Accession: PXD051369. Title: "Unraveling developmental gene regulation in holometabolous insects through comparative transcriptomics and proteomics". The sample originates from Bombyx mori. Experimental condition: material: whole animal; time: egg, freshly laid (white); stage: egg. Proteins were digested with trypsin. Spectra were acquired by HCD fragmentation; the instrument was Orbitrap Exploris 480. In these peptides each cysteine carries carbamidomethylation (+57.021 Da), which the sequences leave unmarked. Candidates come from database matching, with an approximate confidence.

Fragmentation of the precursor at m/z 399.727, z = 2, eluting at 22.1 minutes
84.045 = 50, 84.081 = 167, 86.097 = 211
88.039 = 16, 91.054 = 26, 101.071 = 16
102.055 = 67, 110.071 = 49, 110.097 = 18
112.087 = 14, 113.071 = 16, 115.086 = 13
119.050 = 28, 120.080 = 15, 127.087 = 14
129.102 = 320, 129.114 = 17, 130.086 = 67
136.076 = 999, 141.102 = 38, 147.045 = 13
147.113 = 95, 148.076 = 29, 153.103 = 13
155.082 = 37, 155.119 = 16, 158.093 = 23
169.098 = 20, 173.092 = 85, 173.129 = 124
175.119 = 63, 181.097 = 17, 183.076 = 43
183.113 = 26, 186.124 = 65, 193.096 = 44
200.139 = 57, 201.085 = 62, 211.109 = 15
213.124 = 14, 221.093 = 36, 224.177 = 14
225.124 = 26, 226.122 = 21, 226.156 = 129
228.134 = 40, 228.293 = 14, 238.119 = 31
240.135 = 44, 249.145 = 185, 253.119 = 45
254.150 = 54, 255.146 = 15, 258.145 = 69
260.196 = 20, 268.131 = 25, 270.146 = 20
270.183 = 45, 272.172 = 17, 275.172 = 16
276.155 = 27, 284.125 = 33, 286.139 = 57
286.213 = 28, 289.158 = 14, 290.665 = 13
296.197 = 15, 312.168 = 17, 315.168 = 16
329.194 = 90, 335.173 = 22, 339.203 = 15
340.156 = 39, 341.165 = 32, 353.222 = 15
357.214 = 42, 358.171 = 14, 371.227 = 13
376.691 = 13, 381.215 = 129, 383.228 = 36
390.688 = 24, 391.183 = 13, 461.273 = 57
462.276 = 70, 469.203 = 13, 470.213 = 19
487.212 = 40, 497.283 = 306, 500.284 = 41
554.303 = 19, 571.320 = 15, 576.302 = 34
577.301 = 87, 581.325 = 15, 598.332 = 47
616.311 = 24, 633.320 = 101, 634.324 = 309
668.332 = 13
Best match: LNAPQQK, 85%
Modified residues: none
Formula: C34H59N11O11
Bonds covered: 4 of 6
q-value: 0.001
Identified fragments: y1-H2O at 129.102 | Imm-L/I at 86.097 | Imm-K-NH3 at 84.081 | y1 at 147.113 | y2-NH3 at 258.145 | y1-NH3 at 130.086 | a2 at 200.139 | Imm-Q-NH3 at 84.045 | y4 at 500.284 | b2 at 228.134 | y2 at 275.172 | Imm-Q at 101.071 | y5 at 571.320 | b2-NH3 at 211.109 | y6-NH3 at 668.332